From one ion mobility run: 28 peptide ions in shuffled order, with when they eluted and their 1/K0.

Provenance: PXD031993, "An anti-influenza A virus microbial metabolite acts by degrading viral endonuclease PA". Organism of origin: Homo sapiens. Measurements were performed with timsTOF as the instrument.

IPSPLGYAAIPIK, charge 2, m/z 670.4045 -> 1/K0 0.970, RT 66.7 min
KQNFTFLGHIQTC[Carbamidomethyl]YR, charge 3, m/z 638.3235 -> 1/K0 0.893, RT 41.0 min
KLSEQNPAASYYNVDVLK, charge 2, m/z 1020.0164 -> 1/K0 1.204, RT 45.1 min
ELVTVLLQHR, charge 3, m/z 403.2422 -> 1/K0 0.764, RT 47.7 min
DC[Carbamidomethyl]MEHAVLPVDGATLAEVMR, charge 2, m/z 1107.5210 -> 1/K0 1.260, RT 71.5 min
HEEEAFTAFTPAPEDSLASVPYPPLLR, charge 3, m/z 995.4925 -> 1/K0 1.012, RT 80.9 min
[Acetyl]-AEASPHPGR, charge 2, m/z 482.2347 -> 1/K0 0.802, RT 7.7 min
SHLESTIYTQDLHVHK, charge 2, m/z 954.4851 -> 1/K0 1.227, RT 23.3 min
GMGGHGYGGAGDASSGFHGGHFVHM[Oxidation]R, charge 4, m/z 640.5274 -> 1/K0 0.927, RT 14.7 min
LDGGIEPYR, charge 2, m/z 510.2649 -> 1/K0 0.872, RT 24.9 min
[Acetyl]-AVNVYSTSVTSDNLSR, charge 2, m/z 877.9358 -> 1/K0 1.158, RT 50.7 min
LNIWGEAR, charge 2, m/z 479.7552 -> 1/K0 0.820, RT 40.9 min
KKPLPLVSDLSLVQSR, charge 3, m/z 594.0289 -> 1/K0 0.832, RT 49.8 min
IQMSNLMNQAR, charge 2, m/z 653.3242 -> 1/K0 0.960, RT 37.8 min
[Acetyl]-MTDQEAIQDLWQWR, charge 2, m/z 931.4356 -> 1/K0 1.146, RT 80.7 min
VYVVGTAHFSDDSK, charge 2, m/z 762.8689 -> 1/K0 1.107, RT 27.6 min
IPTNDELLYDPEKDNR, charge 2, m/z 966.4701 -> 1/K0 1.148, RT 38.2 min
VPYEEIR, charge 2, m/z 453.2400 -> 1/K0 0.852, RT 20.6 min
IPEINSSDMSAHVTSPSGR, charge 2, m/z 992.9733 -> 1/K0 1.182, RT 33.8 min
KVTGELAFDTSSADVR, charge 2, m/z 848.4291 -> 1/K0 1.090, RT 33.1 min
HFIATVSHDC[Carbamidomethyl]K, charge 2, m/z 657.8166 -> 1/K0 0.991, RT 9.4 min
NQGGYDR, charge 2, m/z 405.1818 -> 1/K0 0.763, RT 6.0 min
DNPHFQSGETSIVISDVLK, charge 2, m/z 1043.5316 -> 1/K0 1.210, RT 62.5 min
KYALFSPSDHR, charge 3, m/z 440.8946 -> 1/K0 0.770, RT 20.1 min
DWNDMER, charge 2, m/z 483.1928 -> 1/K0 0.818, RT 22.6 min
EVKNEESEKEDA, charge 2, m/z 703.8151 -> 1/K0 0.961, RT 6.6 min
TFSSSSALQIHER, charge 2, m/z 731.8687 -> 1/K0 1.078, RT 24.5 min
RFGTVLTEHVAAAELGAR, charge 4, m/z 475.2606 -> 1/K0 0.805, RT 41.0 min